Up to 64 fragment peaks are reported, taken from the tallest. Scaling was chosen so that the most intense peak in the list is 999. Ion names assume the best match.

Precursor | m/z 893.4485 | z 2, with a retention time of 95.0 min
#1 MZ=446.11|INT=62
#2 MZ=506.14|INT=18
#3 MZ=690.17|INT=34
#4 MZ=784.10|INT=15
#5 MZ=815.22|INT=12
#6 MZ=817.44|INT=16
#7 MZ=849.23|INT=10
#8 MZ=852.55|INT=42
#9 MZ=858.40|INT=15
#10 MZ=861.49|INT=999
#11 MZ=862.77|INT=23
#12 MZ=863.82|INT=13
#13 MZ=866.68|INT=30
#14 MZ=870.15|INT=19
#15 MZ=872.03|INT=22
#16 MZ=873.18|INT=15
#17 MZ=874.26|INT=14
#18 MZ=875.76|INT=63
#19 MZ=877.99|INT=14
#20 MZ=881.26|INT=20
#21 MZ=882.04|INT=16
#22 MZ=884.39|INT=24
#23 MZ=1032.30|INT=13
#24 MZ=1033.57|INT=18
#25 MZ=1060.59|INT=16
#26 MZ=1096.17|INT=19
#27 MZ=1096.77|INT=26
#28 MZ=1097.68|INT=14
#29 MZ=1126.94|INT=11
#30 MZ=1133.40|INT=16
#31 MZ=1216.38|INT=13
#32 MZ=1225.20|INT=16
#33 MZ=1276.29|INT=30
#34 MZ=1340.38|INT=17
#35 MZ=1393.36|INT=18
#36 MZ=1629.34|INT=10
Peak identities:
446.11 → y4
690.17 → y6
884.39 → precursor-H2O++
Likeliest peptide: (tmt)-YLM(ox)AGISDEDSLAR, 0.90
Formula: C73[13C]4H125N18[15N]O27S; Calculated monoisotopic mass: 1784.8818 Da; Precursor error: +0.4 ppm; Bonds covered: 2 of 13; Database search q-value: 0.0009; Neutral mass: 1784.882 Da; Order taken from the database: Y1-D8, E9-D10, S11-R14

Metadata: The study covers Homo sapiens and Mus musculus. Sample conditions: material: hippocampus; tmt channels: Ubqln2 knockout and wild type littermates mixed; method: TMT10-plex SPS-MS3, Orbitrap Fusion; fraction: 7. Proteins were cut into peptides with trypsin. The data were collected using CID fragmentation. The fragment scans are low resolution (about ±0.5 m/z).